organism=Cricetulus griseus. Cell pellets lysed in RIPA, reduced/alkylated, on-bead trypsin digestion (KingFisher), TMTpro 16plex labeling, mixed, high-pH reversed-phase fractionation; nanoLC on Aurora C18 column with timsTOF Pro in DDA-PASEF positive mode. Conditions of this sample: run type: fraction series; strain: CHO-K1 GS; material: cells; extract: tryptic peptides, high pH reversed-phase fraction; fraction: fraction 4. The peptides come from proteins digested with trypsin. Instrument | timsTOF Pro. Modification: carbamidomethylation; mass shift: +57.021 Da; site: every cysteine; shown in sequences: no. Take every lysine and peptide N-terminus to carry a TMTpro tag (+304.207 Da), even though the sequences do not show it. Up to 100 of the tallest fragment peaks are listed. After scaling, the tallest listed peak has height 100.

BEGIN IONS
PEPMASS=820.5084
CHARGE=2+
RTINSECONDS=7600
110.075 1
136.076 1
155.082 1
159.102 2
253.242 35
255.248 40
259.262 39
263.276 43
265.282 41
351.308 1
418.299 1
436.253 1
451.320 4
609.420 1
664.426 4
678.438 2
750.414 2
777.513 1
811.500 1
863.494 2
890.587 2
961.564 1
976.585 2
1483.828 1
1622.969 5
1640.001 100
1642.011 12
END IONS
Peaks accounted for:
- 1640.001: p
- 451.320: y1
- 664.426: y3
- 750.414: b4
- 890.587: y5
- 976.585: b6
- 863.494: b5
- 777.513: y4
- 436.253: b1
- 811.500: p-H2O 2+
Possible identities:
1. MVNTLLNVK 90%
Chemical formula: C61[13C]14H132N14[15N]4O19S; Mass error: +2.1 ppm; Explained intensity: 35%; Bonds covered: 5 of 8; Neutral mass: 1639.002 Da